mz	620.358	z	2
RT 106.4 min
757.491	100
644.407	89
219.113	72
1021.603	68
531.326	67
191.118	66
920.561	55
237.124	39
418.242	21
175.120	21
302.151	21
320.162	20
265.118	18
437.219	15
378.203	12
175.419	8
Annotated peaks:
175.120  y(1)
418.242  y(4)
531.326  y(5)
644.407  y(6)
757.491  y(7)
920.561  y(8)
1021.603  y(9)
219.113  b(2)
320.162  b(3)
302.151  b(3)-H2O
191.118  a(2)
237.124  int(TY-CO)
265.118  int(TY)
378.203  int(TYL)
Proposed peptide: AFTYLLLSGVR
Match probability: 0.99
Mods: none | Elemental formula: C59H94N14O15 | Bonds covered: 7 of 10 | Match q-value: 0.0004 | Protein match: Cytochrome b-c1 complex subunit Rieske, mitochondrial (risp1, B8BX01) | Position in protein: 6-16 | Neutral mass: 1238.701 Da

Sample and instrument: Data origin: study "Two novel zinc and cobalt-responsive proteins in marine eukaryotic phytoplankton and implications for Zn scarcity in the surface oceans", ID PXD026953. The study asks how marine diatoms respond at the proteome level to scarce zinc and cobalt, and identifies two Zn/Co responsive proteins (ZCRP-A and ZCRP-B). In this dataset, Thalassiosira pseudonana cultures grown with added zinc (no cobalt) or with a range of added cobalt (no zinc) were analysed by label-free global proteomics. The sample: organism: Thalassiosira pseudonana; strain: CCMP1335; material: whole cells; treatment: cobalt added (no zinc); time: log phase; medium: EDTA-buffered trace metal seawater medium. Cleaved with trypsin. The mass spectrometer used for acquisition was Q Exactive.